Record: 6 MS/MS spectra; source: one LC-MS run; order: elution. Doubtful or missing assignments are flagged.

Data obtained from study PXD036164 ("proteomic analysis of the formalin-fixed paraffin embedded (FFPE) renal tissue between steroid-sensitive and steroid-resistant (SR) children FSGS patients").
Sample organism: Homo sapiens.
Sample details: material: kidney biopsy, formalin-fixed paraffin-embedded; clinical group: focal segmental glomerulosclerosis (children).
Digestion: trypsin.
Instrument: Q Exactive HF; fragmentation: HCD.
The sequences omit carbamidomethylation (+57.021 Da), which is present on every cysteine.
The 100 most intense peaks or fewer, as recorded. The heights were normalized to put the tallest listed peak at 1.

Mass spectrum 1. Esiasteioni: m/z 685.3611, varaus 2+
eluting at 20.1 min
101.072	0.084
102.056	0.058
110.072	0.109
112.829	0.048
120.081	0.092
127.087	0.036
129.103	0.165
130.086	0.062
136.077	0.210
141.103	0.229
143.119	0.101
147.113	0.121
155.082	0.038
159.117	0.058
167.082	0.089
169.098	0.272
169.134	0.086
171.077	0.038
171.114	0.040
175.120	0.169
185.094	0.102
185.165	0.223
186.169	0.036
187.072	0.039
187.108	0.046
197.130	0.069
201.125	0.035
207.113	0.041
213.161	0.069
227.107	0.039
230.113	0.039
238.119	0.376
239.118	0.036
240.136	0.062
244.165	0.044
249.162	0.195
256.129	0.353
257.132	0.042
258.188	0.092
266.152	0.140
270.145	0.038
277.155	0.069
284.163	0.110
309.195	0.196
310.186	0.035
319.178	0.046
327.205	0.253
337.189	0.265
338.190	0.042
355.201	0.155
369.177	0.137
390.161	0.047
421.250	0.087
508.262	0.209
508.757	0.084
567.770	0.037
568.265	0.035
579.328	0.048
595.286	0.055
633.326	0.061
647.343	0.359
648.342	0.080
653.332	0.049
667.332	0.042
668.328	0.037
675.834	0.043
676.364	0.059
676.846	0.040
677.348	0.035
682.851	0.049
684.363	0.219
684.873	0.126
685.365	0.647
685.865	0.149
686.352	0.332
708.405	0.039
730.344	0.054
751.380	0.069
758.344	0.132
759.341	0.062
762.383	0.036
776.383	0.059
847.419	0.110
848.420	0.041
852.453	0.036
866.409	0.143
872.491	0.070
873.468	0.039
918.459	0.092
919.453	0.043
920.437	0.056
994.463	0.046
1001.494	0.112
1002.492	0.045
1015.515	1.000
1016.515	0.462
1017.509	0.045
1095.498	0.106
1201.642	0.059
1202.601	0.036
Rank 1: APSVPAAEPE(+14.02)YPK
P(correct): 55%
Lower-ranked matches: other, 45%
Peaks accounted for: 102.056 [imm E], 129.103 [y1-H2O], 130.086 [y1-NH3], 136.077 [imm Y], 141.103 [a2], 147.113 [y1], 167.082 [int(PS-H2O)], 169.098 [b2], 169.134 [int(VP-CO)], 185.094 [int(PS)], 187.108 [int(SV)], 197.130 [int(VP)], 238.119 [b3-H2O], 240.136 [int(PAA)], 244.165 [y2], 256.129 [b3], 257.132 [b3 iso1], 266.152 [int(PSV-H2O)], 284.163 [int(PSV)], 327.205 [a4], 337.189 [b4-H2O], 338.190 [b4-H2O iso1], 355.201 [b4], 369.177 [int(PAAE)], 508.262 [y9++], 647.343 [y5], 648.342 [y5 iso1], 776.383 [y6], 847.419 [y7], 848.420 [y7 iso1], 918.459 [y8], 1015.515 [y9], 1016.515 [y9 iso1]

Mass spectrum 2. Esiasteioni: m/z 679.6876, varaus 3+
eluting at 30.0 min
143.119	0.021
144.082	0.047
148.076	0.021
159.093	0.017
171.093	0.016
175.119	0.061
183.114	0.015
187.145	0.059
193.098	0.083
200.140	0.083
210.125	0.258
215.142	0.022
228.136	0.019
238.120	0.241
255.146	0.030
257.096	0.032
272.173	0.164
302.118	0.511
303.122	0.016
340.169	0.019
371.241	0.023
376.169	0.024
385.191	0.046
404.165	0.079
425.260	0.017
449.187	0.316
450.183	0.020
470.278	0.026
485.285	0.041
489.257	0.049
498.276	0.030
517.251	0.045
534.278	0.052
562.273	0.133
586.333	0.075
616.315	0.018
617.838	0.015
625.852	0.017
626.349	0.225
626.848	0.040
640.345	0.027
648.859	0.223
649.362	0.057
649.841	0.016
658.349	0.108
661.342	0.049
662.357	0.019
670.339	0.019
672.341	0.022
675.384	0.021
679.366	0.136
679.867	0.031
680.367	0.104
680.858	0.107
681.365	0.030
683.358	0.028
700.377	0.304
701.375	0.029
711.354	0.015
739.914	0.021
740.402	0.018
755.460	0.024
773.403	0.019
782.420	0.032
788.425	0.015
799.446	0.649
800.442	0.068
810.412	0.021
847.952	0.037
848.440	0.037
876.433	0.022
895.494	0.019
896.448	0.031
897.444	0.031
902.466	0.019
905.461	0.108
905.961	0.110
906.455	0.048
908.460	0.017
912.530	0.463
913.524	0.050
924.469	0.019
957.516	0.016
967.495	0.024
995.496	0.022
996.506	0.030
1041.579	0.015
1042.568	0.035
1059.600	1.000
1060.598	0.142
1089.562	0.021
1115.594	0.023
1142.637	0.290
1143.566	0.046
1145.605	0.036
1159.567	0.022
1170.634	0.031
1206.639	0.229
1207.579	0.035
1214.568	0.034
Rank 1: NIDSEEVGK(+28.03)IASNSATAFR
P(correct): 40%
Lower-ranked matches: other, 60%
Peaks accounted for: 175.119 [y1], 200.140 [a2], 210.125 [b2-H2O], 228.136 [b2], 625.852 [y12++], 675.384 [y13++], 739.914 [y14++], 847.952 [y16++], 896.448 [y17-H2O++], 905.461 [y17++], 905.961 [y17++ iso1], 906.455 [y17++ iso2], 924.469 [y9]

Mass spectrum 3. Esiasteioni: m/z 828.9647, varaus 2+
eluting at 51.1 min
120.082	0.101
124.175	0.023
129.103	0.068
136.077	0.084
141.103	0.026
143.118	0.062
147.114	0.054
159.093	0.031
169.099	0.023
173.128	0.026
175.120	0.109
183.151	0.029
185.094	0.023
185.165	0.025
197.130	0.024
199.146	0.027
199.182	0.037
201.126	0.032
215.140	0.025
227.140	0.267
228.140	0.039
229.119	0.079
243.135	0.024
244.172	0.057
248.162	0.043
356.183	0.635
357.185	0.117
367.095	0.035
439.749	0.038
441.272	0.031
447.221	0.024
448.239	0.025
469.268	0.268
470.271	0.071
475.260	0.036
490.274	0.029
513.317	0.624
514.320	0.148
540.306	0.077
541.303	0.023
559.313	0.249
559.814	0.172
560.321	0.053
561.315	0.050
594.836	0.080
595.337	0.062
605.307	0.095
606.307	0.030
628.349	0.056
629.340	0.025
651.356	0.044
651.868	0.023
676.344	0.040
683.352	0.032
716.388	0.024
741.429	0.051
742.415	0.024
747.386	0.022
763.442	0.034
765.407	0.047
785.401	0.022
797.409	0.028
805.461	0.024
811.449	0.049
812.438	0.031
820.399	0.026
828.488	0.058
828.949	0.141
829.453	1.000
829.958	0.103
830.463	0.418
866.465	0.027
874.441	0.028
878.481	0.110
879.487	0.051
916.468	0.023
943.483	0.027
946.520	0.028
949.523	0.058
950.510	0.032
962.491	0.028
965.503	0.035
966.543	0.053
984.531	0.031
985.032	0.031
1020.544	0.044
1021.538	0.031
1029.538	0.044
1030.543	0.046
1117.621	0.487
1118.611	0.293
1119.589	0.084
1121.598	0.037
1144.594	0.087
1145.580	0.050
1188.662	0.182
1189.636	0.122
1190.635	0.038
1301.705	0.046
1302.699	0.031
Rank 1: (+27.99)-VVEIAPAAHLDPQLR
P(correct): 90%
Lower-ranked matches: nothing close
Modified residues: formylation on the N-terminus; Elemental formula: C74H121N21O22; Monoisotopic mass: 1655.8995 Da; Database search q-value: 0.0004; Source protein: Pyruvate carboxylase, mitochondrial (PC, P11498); Position in protein: 274-288; Protein's organism: Homo sapiens
Peaks accounted for: 141.103 [int(AP-CO)], 169.099 [int(AP)], 175.120 [y1], 199.146 [a2], 201.126 [int(VE-CO)], 215.140 [int(EI-CO)], 227.140 [b2], 229.119 [int(VE)], 243.135 [int(EI)], 356.183 [b3], 357.185 [b3 iso1], 439.749 [y7++], 441.272 [a4], 469.268 [b4], 470.271 [b4 iso1], 475.260 [y8++], 513.317 [y4], 514.320 [y4 iso1], 540.306 [b5], 559.313 [y10++], 559.814 [y10++ iso1], 594.836 [y11++], 595.337 [y11++ iso1], 605.307 [int(PAAHLD)], 606.307 [int(PAAHLD) iso1], 628.349 [y5], 741.429 [y6], 878.481 [y7], 879.487 [y7 iso1], 949.523 [y8], 1117.621 [y10], 1144.594 [b11], 1188.662 [y11]

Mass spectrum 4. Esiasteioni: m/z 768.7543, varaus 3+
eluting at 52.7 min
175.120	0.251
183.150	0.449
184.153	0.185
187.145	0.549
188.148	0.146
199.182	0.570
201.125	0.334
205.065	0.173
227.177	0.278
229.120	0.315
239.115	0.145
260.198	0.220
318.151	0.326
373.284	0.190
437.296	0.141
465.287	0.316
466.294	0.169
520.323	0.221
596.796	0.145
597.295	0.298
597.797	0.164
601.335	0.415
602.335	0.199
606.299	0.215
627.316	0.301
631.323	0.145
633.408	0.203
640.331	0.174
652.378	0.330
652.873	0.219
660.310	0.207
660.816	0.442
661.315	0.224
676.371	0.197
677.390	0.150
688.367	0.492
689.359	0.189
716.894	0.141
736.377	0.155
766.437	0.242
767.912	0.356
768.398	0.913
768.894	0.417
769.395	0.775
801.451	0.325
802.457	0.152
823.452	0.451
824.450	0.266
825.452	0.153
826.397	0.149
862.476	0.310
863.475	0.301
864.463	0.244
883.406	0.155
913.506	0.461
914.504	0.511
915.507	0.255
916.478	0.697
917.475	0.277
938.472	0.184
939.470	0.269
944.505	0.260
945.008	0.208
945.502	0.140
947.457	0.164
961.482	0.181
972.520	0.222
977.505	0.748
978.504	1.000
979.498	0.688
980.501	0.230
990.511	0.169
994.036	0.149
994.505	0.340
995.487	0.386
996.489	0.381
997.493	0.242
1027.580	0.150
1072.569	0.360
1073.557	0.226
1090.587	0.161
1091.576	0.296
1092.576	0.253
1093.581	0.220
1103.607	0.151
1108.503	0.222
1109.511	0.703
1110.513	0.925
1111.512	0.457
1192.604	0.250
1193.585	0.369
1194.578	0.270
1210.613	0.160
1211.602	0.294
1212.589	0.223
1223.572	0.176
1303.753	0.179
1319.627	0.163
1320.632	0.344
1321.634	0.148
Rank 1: M(+15.99)GLVDQLVEPLGPGLK(+14.02)PPEER
P(correct): 35%
Lower-ranked matches: EVLPEHVSVLQGVDLSPDITR with an M+1 precursor, 10%; other, 55%
More than one sequence is compatible with the scan.
Peaks accounted for, assuming the first: 175.120 [y1], 205.065 [b2], 318.151 [b3], 627.316 [y5], 652.378 [y12++], 660.310 [b6], 716.894 [y13++], 766.437 [y14++], 944.505 [y17++], 945.008 [y17++ iso1], 945.502 [y17++ iso2], 994.036 [y18++], 1303.753 [y12]

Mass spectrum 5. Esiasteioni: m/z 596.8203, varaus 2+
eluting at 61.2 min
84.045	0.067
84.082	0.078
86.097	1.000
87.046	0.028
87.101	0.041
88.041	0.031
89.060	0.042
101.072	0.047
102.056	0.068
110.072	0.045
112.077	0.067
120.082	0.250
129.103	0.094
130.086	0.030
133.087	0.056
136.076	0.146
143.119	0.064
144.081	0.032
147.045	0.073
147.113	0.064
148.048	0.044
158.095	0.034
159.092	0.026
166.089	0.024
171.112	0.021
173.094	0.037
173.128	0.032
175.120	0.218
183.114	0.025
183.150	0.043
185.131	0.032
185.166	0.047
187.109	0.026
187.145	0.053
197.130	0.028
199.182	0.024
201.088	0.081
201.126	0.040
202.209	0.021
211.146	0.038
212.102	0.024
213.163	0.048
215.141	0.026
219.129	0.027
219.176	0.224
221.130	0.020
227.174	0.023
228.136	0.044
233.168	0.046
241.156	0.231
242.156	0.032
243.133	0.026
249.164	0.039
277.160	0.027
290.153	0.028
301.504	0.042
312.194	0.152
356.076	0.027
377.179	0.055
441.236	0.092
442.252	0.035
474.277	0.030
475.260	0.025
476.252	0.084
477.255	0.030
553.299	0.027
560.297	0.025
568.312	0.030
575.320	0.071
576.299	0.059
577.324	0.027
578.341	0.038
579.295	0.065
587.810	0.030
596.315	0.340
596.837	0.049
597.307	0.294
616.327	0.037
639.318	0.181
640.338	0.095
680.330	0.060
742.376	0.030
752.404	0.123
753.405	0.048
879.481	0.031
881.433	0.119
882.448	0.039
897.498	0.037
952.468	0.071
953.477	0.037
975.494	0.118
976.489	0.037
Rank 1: (+27.99)-VLAELYVSDR
P(correct): 85%
Lower-ranked matches: other, 15%
Modified residues: formylation on the N-terminus; Elemental formula: C53H85N13O18; Monoisotopic mass: 1191.6136 Da; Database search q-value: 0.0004; Source protein: Asparagine--tRNA ligase, cytoplasmic (NARS1, O43776); Position in protein: 2-11; Protein's organism: Homo sapiens
Peaks accounted for: 84.045 [imm E-H2O], 86.097 [imm L/I], 87.101 [imm L/I iso1], 88.041 [imm D], 102.056 [imm E], 136.076 [imm Y], 158.095 [y1-NH3], 173.094 [int(AE-CO)], 175.120 [y1], 185.131 [int(LA)], 187.109 [int(VS)], 201.088 [int(AE)], 213.163 [a2], 215.141 [int(EL-CO)], 241.156 [b2], 242.156 [b2 iso1], 243.133 [int(EL)], 312.194 [b3], 377.179 [y3], 441.236 [b4], 476.252 [y4], 477.255 [y4 iso1], 587.810 [p-H2O++], 639.318 [y5], 752.404 [y6], 753.405 [y6 iso1], 881.433 [y7], 952.468 [y8], 953.477 [y8 iso1]

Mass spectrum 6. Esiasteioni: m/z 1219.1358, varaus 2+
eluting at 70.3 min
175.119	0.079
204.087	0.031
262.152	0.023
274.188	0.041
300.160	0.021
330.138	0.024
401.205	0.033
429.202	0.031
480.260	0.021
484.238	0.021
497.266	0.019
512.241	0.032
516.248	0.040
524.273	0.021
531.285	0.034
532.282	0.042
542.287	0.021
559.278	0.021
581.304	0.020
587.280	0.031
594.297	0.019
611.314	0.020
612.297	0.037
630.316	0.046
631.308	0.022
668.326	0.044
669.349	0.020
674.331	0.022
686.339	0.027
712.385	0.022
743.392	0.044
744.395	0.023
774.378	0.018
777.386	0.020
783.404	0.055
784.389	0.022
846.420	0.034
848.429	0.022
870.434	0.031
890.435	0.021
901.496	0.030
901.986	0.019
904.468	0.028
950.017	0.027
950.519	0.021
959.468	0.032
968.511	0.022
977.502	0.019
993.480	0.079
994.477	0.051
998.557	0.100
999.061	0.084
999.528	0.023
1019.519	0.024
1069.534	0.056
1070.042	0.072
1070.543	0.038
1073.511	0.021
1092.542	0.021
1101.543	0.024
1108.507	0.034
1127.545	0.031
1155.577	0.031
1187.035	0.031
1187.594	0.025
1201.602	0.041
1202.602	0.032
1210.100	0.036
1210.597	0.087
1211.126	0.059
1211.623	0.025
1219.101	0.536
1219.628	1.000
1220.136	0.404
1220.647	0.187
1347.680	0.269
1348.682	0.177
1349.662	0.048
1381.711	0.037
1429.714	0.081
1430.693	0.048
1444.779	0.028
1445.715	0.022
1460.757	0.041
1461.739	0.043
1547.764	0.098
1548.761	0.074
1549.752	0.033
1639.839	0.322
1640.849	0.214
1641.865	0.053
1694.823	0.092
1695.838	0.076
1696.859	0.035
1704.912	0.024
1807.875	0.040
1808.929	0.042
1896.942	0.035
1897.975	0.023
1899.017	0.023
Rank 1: AIDTTQLFSLPK(+14.02)DFWEQEVR
P(correct): 85%
Lower-ranked matches: other, 15%
Modified residues: methylation on K12; Elemental formula: C112H169N27O34; Monoisotopic mass: 2436.2325 Da; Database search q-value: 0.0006; Source protein: Phosphoenolpyruvate carboxykinase [GTP], mitochondrial (PCK2, Q16822); Position in protein: 589-608; Protein's organism: Homo sapiens
Peaks accounted for: 175.119 [y1], 274.188 [y2], 300.160 [b3], 401.205 [b4], 484.238 [b5-H2O], 531.285 [y4], 612.297 [b6-H2O], 630.316 [b6], 674.331 [y10++], 743.392 [b7], 744.395 [b7 iso1], 846.420 [y6], 904.468 [y14++], 959.468 [b9-H2O], 968.511 [y15++], 977.502 [b9], 993.480 [y7], 994.477 [y7 iso1], 1069.534 [y17++], 1070.042 [y17++ iso1], 1070.543 [y17++ iso2], 1073.511 [b18-H2O++], 1108.507 [y8], 1210.100 [p-H2O++], 1210.597 [p-NH3++], 1347.680 [y10], 1348.682 [y10 iso1], 1444.779 [b13], 1460.757 [y11], 1547.764 [y12], 1548.761 [y12 iso1], 1549.752 [y12 iso2], 1694.823 [y13], 1695.838 [y13 iso1]